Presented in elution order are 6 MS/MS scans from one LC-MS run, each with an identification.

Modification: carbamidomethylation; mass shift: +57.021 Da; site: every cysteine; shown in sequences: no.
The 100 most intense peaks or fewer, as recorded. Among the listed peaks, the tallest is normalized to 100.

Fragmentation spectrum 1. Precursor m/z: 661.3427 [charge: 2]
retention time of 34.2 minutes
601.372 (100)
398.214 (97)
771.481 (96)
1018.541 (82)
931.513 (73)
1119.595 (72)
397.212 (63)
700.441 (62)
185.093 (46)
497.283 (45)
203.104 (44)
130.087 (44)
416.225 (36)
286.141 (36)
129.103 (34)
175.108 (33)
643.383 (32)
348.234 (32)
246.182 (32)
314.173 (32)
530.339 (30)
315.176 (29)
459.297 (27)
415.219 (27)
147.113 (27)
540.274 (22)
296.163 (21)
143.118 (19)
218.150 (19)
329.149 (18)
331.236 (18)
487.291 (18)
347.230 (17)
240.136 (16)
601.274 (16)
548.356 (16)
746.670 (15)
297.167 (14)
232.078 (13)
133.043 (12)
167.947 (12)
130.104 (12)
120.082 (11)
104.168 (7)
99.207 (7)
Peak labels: 147.113 [y1 +K] | 218.150 [y2 +A] | 331.236 [y3 +L] | 459.297 [y4 +Q] | 530.339 [y5 +A] | 601.372 [y6 +A] | 700.441 [y7 +V] | 771.481 [y8 +A] | 931.513 [y9 +C] | 1018.541 [y10 +S] | 1119.595 [y11 +T] | 203.104 [b2 +TT] | 129.103 [y1-H2O] | 130.087 [y1-NH3] | 185.093 [b2-H2O] | 286.141 [b3-H2O] | 175.108 [a2] | 232.078 [internal CA] | 133.043 [imm C(cam)]
Top hit: TTTSCAVAAQLAK
Estimated confidence: very high, 99%
Elemental formula: C54H96N16O20S | Monoisotopic mass: 1320.6708 Da | Precursor error: +0.1 ppm

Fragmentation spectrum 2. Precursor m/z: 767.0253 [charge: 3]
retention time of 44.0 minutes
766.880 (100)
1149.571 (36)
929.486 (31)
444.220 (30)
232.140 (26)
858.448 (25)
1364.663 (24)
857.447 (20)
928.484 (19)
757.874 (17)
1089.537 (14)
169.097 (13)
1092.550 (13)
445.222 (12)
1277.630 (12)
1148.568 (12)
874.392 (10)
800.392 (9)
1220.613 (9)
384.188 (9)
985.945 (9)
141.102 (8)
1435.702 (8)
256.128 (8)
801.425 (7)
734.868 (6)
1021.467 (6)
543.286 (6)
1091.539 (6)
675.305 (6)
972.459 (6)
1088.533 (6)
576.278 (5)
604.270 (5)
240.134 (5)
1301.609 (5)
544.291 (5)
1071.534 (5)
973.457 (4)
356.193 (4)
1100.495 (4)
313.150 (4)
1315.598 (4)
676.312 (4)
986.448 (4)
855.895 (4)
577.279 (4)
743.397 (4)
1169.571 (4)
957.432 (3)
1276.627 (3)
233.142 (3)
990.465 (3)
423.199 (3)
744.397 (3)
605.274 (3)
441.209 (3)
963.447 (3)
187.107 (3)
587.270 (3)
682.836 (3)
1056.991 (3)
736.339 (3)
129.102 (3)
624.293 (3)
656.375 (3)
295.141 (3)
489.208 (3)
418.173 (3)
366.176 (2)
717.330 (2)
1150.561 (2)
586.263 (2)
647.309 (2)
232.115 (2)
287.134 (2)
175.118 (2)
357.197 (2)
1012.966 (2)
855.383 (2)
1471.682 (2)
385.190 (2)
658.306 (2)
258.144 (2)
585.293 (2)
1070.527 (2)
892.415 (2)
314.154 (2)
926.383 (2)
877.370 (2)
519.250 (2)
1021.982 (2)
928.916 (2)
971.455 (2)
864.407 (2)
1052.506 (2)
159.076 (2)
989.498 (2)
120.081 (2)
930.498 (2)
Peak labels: 519.250 [y4] | 963.447 [y8] | 1100.495 [y9 +H] | 1315.598 [y11 +SQ] | 658.306 [y11++] | 1471.682 [y13 +GV] | 736.339 [y13++] | 864.407 [y16++ +QGA] | 928.916 [y17++ +E] | 957.432 [y18++ +G] | 985.945 [y19++ +G] | 1021.467 [y20++ +A] | 1056.991 [y21++ +A] | 187.107 [b2 +VS] | 258.144 [b3 +A] | 129.102 [y1-H2O] | 855.383 [y16-H2O++] | 855.895 [y16-NH3++] | 1012.966 [y20-NH3++] | 169.097 [b2-H2O] | 240.134 [b3-H2O] | 986.448 [y19++ iso1]
Top hit: VSAAGGEQGAGVSQHTVEDEWGK
Estimated confidence: high, 90%
Elemental formula: C96H147N29O37 | Monoisotopic mass: 2298.0513 Da | Precursor error: +1.2 ppm
Probable second peptide in the scan: PASGAGYAGGSIVPDGR (2+, m/z 766.38): 175.118 [y1] | 232.140 [y2] | 256.128 [b3] | 313.150 [b4] | 384.188 [b5] | 441.209 [b6] | 444.220 [y4] | 543.286 [y5] | 604.270 [b7] | 656.375 [y6] | 675.305 [b8] | 857.447 [y9] | 928.484 [y10] | 1088.533 [b13] | 1148.568 [y12] | 1276.627 [y14]

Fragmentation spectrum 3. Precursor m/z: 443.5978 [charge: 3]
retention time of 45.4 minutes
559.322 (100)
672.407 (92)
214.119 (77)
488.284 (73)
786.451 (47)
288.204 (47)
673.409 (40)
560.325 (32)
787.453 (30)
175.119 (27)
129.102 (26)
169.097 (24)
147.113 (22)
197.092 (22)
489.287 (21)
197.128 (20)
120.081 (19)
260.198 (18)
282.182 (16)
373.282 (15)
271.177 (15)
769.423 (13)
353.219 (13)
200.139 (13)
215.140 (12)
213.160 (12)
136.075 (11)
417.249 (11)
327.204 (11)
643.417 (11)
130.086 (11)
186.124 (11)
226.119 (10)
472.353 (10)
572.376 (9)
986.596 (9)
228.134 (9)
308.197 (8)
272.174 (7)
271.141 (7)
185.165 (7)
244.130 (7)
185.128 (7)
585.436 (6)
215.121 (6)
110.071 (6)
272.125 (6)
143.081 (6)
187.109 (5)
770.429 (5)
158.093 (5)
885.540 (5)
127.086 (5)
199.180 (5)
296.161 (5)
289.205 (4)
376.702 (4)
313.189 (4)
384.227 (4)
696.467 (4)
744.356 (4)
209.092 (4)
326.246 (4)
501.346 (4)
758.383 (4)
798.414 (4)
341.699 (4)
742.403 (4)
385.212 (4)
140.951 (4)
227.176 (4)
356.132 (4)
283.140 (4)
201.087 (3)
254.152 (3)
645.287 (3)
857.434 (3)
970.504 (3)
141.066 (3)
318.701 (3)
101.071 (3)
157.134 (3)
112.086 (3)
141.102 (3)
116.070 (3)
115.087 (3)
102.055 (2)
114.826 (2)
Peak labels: 147.113 [y1 +K] | 260.198 [y2 +I] | 373.282 [y3 +L] | 472.353 [y4 +V] | 585.436 [y5 +L] | 885.540 [y8 +GDQ] | 986.596 [y9 +T] | 744.356 [b7] | 857.434 [b8 +L] | 129.102 [y1-H2O] | 130.086 [y1-NH3] | 696.467 [y6-NH3] | 197.092 [b2-H2O] | 187.109 [a2] | 101.071 [imm Q]
Top hit: VDKTGDQLVLIK
Estimated confidence: high, 90%
Elemental formula: C59H105N15O19 | Monoisotopic mass: 1327.7711 Da | Precursor error: +0.3 ppm
Probable second peptide in the scan: VNLAAELR (2+, m/z 443.26): 175.119 [y1] | 214.119 [b2] | 288.204 [y2] | 327.204 [b3] | 417.249 [y3] | 488.284 [y4] | 559.322 [y5] | 672.407 [y6] | 786.451 [y7]

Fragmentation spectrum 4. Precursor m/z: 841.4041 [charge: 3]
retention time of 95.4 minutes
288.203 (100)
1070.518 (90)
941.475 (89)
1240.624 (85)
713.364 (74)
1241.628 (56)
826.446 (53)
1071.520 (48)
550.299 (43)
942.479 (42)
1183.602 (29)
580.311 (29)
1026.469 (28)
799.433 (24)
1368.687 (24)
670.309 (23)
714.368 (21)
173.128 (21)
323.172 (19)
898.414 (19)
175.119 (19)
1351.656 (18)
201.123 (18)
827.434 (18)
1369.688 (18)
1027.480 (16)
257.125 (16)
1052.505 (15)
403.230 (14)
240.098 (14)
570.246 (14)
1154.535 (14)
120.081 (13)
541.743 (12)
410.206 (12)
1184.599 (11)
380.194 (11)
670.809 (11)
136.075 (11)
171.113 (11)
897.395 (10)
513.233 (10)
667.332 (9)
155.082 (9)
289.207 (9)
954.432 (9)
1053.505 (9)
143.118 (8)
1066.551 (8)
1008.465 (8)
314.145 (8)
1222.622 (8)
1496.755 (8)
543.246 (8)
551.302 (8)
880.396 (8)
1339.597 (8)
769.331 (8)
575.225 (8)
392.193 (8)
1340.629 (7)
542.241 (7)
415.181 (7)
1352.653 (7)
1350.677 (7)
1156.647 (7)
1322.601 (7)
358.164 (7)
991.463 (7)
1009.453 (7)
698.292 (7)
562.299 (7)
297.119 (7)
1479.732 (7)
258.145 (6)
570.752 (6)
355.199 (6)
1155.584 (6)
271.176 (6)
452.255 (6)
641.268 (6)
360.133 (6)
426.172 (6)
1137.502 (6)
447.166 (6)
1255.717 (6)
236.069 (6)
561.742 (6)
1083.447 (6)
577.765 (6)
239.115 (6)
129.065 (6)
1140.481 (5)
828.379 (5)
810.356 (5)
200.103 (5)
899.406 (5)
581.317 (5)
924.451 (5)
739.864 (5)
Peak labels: 175.119 [y1 +R] | 288.203 [y2 +L] | 403.230 [y3 +D] | 550.299 [y4 +F] | 713.364 [y5 +Y] | 826.446 [y6 +L] | 941.475 [y7 +D] | 1070.518 [y8 +E] | 1183.602 [y9 +L] | 1240.624 [y10 +G] | 1368.687 [y11 +Q] | 1496.755 [y12 +Q] | 201.123 [b2 +SL] | 258.145 [b3 +G] | 355.199 [b4 +P] | 452.255 [b5 +P] | 580.311 [b6 +Q] | 898.414 [b9 +SCA] | 1026.469 [b10 +Q] | 1154.535 [b11 +Q] | 1339.597 [b13 +QG] | 271.176 [y2-NH3] | 924.451 [y7-NH3] | 1052.505 [y8-H2O] | 1222.622 [y10-H2O] | 1350.677 [y11-H2O] | 1351.656 [y11-NH3] | 1479.732 [y12-NH3] | 739.864 [y12-H2O++] | 562.299 [b6-H2O] | 810.356 [b8-NH3] | 880.396 [b9-H2O] | 1008.465 [b10-H2O] | 1009.453 [b10-NH3] | 1137.502 [b11-NH3] | 173.128 [a2] | 143.118 [internal LG-CO] | 155.082 [internal GP] | 171.113 [internal LG] | 200.103 [internal AQ] | 257.125 [internal QQ] | 314.145 [internal QQG] | 323.172 [internal PPQ] | 358.164 [internal LED] | 360.133 [internal CAQ] | 380.194 [internal GPPQ] | 410.206 [internal PPQS] | 415.181 [internal GLED] | 447.166 [internal QSCA] | 120.081 [imm F] | 136.075 [imm Y] | 289.207 [y2 iso1] | 551.302 [y4 iso1] | 581.317 [b6 iso1] | 714.368 [y5 iso1] | 942.479 [y7 iso1] | 1027.480 [b10 iso1] | 1053.505 [y8-H2O iso1] | 1071.520 [y8 iso1] | 1184.599 [y9 iso1] | 1241.628 [y10 iso1] | 1352.653 [y11-NH3 iso1] | 1369.688 [y11 iso1]
Top hit: SLGPPQSCAQQQGLEDLYFDLR
Estimated confidence: very high, 99%
Elemental formula: C109H168N30O37S | Monoisotopic mass: 2521.1907 Da | Precursor error: -0.1 ppm

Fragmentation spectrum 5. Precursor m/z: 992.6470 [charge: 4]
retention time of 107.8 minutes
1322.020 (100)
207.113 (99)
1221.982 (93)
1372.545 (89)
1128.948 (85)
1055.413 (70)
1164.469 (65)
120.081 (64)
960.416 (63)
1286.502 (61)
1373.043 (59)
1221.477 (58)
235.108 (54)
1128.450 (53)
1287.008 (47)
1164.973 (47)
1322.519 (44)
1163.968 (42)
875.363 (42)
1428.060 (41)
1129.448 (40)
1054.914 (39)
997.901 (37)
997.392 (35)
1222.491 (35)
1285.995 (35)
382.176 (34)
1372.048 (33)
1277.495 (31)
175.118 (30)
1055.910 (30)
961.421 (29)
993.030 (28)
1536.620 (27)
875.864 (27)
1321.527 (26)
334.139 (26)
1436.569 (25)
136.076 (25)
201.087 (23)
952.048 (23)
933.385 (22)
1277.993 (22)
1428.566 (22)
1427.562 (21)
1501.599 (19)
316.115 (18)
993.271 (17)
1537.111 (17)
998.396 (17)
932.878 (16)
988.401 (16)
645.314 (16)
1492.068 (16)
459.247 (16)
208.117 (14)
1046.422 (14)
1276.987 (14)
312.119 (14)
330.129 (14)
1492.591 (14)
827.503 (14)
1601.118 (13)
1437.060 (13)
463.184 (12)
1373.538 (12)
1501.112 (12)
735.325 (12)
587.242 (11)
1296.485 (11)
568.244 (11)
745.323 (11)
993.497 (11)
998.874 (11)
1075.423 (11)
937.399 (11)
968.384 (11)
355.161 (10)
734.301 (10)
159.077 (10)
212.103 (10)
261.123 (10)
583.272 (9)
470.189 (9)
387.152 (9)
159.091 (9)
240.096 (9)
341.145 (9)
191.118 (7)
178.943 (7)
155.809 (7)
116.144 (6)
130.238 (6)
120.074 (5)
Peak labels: 175.118 [y1 +R] | 459.247 [y3 +FH] | 645.314 [y5 +GE] | 960.416 [y8 +GEE] | 745.323 [y12++] | 875.363 [y14++ +ME] | 932.878 [y15++ +D] | 997.392 [y16++ +E] | 1054.914 [y17++ +D] | 1128.450 [y18++ +F] | 1163.968 [y19++ +A] | 1221.477 [y20++ +D] | 1285.995 [y21++ +E] | 1321.527 [y22++ +A] | 1372.048 [y23++ +T] | 235.108 [b2 +SF] | 382.176 [b3 +F] | 568.244 [b5 +AD] | 968.384 [b9] | 1276.987 [y21-H2O++] | 1277.495 [y21-NH3++] | 1427.562 [y24-NH3++] | 1492.068 [y25-NH3++] | 207.113 [a2] | 988.401 [parent-NH3++++] | 201.087 [internal AE] | 312.119 [internal AEE-H2O] | 316.115 [internal DAE] | 330.129 [internal AEE] | 334.139 [internal FAD] | 387.152 [internal ADAE] | 463.184 [internal EDAF] | 120.081 [imm F] | 208.117 [a2 iso1] | 875.864 [y14++ iso1] | 933.385 [y15++ iso1] | 961.421 [y8 iso1] | 997.901 [y16++ iso1] | 998.396 [y16++ iso2] | 1055.413 [y17++ iso1] | 1055.910 [y17++ iso2] | 1128.948 [y18++ iso1] | 1129.448 [y18++ iso2] | 1164.469 [y19++ iso1] | 1164.973 [y19++ iso2] | 1221.982 [y20++ iso1] | 1222.491 [y20++ iso2] | 1277.993 [y21-NH3++ iso1] | 1286.502 [y21++ iso1] | 1287.008 [y21++ iso2] | 1372.545 [y23++ iso1] | 1373.043 [y23++ iso2] | 1373.538 [y23++ iso3] | 1428.060 [y24-NH3++ iso1] | 1428.566 [y24-NH3++ iso2]
Top hit: SFFADAEEAEQTAEDAFDEDMEREEDGEEGEFHR
Estimated confidence: very high, 99%
Elemental formula: C165H231N43O70S | Monoisotopic mass: 3966.5559 Da | Precursor error: +0.8 ppm

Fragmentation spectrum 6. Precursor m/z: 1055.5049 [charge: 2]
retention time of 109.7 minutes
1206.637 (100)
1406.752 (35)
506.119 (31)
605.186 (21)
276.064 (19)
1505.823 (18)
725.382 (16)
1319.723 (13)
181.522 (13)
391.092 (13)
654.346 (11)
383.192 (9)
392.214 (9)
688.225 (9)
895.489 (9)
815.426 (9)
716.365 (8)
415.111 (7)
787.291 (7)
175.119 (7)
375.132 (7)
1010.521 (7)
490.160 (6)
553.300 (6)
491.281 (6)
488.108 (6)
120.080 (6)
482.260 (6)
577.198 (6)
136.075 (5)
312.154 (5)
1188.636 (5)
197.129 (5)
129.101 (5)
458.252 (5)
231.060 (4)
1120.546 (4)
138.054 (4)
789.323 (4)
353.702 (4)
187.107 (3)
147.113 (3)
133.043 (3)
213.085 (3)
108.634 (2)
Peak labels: 147.113 [y1 +K] | 392.214 [y4 +TGS] | 491.281 [y5 +V] | 654.346 [y6 +Y] | 725.382 [y7 +A] | 895.489 [y9 +AV] | 1010.521 [y10 +D] | 1206.637 [y12 +PV] | 1319.723 [y13 +L] | 1406.752 [y14 +S] | 1505.823 [y15 +V] | 231.060 [b2 +DD] | 391.092 [b3 +C] | 506.119 [b4 +D] | 605.186 [b5 +V] | 129.101 [y1-H2O] | 1188.636 [y12-H2O] | 488.108 [b4-H2O] | 187.107 [internal VS] | 197.129 [internal PV] | 276.064 [internal DC] | 312.154 [internal PVD] | 375.132 [internal CDV] | 383.192 [internal PVDA] | 482.260 [internal PVDAV] | 490.160 [internal DCDV] | 553.300 [internal PVDAVA] | 133.043 [imm C(cam)] | 136.075 [imm Y]
Top hit: DDCDVVSLPVDAVAYVTGSK
Estimated confidence: very high, 99%
Elemental formula: C90H144N22O34S | Monoisotopic mass: 2108.9936 Da | Precursor error: +0.8 ppm

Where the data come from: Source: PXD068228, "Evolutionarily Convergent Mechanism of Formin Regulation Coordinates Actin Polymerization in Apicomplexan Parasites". The sample originates from Toxoplasma gondii ME49. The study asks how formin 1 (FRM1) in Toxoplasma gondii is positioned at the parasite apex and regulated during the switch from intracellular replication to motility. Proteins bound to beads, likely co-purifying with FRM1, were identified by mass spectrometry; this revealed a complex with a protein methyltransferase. Sample conditions: strain: ME49; extract: in-gel tryptic digest. The peptides come from proteins digested with trypsin. Source instrument: Orbitrap Eclipse.